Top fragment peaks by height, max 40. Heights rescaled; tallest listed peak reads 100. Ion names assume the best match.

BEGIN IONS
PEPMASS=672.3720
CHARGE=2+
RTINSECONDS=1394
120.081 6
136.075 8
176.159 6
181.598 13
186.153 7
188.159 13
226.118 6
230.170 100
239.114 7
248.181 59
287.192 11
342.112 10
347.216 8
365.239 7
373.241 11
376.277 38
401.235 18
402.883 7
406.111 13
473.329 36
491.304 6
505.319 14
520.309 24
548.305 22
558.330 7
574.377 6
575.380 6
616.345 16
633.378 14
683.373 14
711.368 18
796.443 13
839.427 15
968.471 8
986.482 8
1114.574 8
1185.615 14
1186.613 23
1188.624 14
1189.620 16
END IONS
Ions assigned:
376.277: y_1 +K(+229.16)
505.319: y_2 +E
633.378: y_3 +Q
796.443: y_4 +Y
287.192: b_1 +(+229.16)-G
401.235: b_2 +N
548.305: b_3 +F
711.368: b_4 +Y
839.427: b_5 +Q
968.471: b_6 +E
616.345: y_3-NH3
373.241: a_2
520.309: a_3
683.373: a_4
120.081: Imm-F
136.075: Imm-Y
230.170: cleaved tag
ID: (+229.16)-GNFYQEK(+229.16)
Confidence: very high, 99%
Modified residues: a TMT 6/10/11-plex tag on the N-terminus and a TMT 6/10/11-plex tag on K7
Molecular formula: C56[13C]8H96N12[15N]2O17
Intensity explained: 54%
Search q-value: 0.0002
Neutral mass: 1342.729 Da
Residues the ladder does not order: none

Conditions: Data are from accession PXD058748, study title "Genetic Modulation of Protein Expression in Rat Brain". Organism: Rattus norvegicus. Conditions of this sample: material: whole brain. The digest was prepared with trypsin. Precursors were fragmented using HCD; instrument: Orbitrap Fusion.